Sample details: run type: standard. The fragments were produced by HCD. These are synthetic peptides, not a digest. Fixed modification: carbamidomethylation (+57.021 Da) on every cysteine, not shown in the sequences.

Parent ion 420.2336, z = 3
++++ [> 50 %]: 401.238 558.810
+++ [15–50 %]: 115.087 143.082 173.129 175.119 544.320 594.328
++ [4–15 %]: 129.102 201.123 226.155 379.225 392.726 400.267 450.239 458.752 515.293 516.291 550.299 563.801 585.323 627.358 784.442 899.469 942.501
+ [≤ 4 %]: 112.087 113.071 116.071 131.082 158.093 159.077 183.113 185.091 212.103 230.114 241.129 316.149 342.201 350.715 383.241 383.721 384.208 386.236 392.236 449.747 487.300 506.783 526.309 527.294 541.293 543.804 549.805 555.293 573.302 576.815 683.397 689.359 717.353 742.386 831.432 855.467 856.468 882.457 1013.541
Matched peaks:
imm R-NH3 112.09
a2 115.09
int. AS-CO 131.08
b2 143.08
y1-NH3 158.09
int. AS 159.08
int. SL-CO 173.13
y1 175.12
int. SL-H2O 183.11
int. SP 185.09
int. SL 201.12
b3-H2O 212.10
int. PK 226.16
b3 230.11
int. SLD 316.15
y6-NH3^2+ 342.20
y6^2+ 350.72
y3-NH3 383.24
y7-H2O^2+ 392.24
y7-NH3^2+ 392.73
y3 400.27
y7^2+ 401.24
y8-H2O^2+ 449.75
y8-NH3^2+ 450.24
y8^2+ 458.75
y4 487.30
y9-NH3^2+ 506.78
y9^2+ 515.29
y5-H2O 526.31
y5-NH3 527.29
y5 544.32
y10-H2O^2+ 549.81
y10-NH3^2+ 550.30
y10^2+ 558.81
y11-H2O^2+ 585.32
y11^2+ 594.33
y6-NH3 683.40
y7-NH3 784.44
y8-NH3 899.47
Proposed peptides:
#1 AASLDTRGSPKR - high, 99%
Modifications: none
Elemental formula: C51H91N19O18
Bond coverage: 10 of 11
Neutral mass: 1257.679 Da